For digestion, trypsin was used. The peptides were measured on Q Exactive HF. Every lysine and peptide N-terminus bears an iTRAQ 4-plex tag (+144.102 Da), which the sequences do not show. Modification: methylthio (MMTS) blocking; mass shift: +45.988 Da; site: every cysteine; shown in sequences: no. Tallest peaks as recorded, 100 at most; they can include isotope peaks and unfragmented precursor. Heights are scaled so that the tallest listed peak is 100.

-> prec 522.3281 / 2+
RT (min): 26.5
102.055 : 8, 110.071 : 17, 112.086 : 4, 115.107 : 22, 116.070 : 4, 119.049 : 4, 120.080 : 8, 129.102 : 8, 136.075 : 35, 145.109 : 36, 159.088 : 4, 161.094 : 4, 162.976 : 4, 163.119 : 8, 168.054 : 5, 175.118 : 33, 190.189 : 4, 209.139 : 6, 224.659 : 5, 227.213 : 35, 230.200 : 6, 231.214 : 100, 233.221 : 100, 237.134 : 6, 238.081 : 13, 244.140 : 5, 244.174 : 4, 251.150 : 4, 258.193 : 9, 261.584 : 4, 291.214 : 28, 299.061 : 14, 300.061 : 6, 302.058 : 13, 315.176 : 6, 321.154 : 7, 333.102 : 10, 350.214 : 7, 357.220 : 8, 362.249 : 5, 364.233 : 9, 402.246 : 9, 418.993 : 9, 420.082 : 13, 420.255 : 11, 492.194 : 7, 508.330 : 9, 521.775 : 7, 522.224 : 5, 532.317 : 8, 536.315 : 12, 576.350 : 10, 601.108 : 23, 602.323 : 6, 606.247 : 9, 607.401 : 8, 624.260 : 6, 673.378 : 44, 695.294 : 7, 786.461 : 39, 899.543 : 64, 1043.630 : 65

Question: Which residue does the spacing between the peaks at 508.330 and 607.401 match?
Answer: The gap equals 99.071 and corresponds to valine (V), which has a residue mass of 99.068.

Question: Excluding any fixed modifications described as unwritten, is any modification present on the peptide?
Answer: None to report.

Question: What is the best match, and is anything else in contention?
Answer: LLHVVYR
Probability: 95%

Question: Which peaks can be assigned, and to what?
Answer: 110.071 imm H, 112.086 imm R-NH3, 115.107 reporter, 136.075 imm Y, 145.109 intact tag, 175.118 y1+, 230.200 a1+, 258.193 b1+, 321.154 y2-NH3+, 508.330 b3+, 536.315 y4+, 607.401 b4+, 673.378 y5+, 786.461 y6+

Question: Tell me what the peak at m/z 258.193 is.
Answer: m/z 258.193 is b1+: the first residue (L), charge 1+.

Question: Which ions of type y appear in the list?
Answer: y1, y4, y5 and y6.

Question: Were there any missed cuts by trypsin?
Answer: It has none.